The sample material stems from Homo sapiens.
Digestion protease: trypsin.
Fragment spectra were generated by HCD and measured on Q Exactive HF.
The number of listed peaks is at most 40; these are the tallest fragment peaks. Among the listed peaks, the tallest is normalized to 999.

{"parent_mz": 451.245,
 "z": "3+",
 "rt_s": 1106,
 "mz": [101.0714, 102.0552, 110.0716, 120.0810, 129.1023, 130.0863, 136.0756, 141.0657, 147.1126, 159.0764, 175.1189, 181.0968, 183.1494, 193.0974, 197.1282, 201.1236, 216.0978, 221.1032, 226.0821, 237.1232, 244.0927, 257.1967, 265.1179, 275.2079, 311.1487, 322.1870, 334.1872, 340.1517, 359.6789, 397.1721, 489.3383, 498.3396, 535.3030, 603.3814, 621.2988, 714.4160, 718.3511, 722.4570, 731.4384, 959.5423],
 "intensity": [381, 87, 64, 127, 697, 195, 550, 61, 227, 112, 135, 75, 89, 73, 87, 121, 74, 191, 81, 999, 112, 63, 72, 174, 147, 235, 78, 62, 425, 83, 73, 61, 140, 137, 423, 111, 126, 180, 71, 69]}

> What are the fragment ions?
147.1126 = y1 +K; 275.2079 = y2 +K; 489.3383 = y4 +TI; 603.3814 = y5 +N; 731.4384 = y6 +Q; 959.5423 = y8 +DI; 265.1179 = b2 +TY; 129.1023 = y1-H2O; 130.0863 = y1-NH3; 257.1967 = y2-H2O; 714.4160 = y6-NH3; 535.3030 = y9-H2O++; 237.1232 = a2; 216.0978 = internal-NT; 244.0927 = internal-QD; 101.0714 = imm Q; 136.0756 = imm Y

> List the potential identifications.
TYQDIQNTIKK (high)

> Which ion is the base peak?
m/z 237.1232 is due to a2, that is, the first 2 residues (TY), charge 1+, minus CO.

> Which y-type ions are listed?
y1, y2, y4, y5, y6 and y8.